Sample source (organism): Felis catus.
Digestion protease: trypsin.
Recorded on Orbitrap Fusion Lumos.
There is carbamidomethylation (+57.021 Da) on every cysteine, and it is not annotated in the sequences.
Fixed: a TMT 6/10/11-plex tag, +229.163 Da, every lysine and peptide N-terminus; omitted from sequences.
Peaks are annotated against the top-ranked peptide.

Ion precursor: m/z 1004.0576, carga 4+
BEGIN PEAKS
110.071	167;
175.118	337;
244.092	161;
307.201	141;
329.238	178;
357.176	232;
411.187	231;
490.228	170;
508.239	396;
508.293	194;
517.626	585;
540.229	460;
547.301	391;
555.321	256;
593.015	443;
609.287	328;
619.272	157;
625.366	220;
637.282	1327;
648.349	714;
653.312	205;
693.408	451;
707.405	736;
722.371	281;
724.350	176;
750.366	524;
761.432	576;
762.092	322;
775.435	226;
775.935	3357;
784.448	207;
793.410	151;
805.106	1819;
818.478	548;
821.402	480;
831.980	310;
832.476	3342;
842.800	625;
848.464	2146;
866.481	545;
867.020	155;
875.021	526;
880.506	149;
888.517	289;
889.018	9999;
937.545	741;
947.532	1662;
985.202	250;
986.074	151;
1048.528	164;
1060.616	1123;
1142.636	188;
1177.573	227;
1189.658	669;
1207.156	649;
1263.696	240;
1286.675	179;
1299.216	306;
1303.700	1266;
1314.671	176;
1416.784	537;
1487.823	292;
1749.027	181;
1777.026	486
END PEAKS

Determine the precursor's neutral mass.
From (m/z − 1.00728) × 4 we get 4012.201 Da.

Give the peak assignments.
imm(H): 110.071
y1: 175.118
int EN: 244.092
b1: 329.238
int LEN: 357.176
int PPSE: 411.187
int PPPSE: 508.239
b11³⁺: 517.626
int PPSEE: 540.229
y4: 547.301
b12³⁺: 555.321
b13³⁺: 593.015
b14³⁺: 625.366
int PPPSEE: 637.282
y5: 648.349
int PPSEEL: 653.312
b10²⁺: 707.405
y6: 761.432
b18³⁺: 762.092
b11²⁺: 775.935
b19³⁺: 805.106
b12²⁺: 832.476
b20³⁺: 842.800
y7: 848.464
b21³⁺: 866.481
b13-NH3²⁺: 880.506
b13²⁺: 889.018
b14²⁺: 937.545
y8: 947.532
b24³⁺: 985.202
b15²⁺: 986.074
y9: 1060.616
b18²⁺: 1142.636
y10: 1189.658
b19²⁺: 1207.156
b20²⁺: 1263.696
y11-NH3: 1286.675
b21²⁺: 1299.216
y11: 1303.700
y12: 1416.784
y13: 1487.823
a13: 1749.027
b13: 1777.026

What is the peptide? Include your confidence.
1. VLENTFRPQVHLLPPPSEELALNELVSLTCLVR - 99%

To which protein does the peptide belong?
IgA constant region (A0A291NGR8), residues 253 to 285; it is shared, with other genes numbering 19.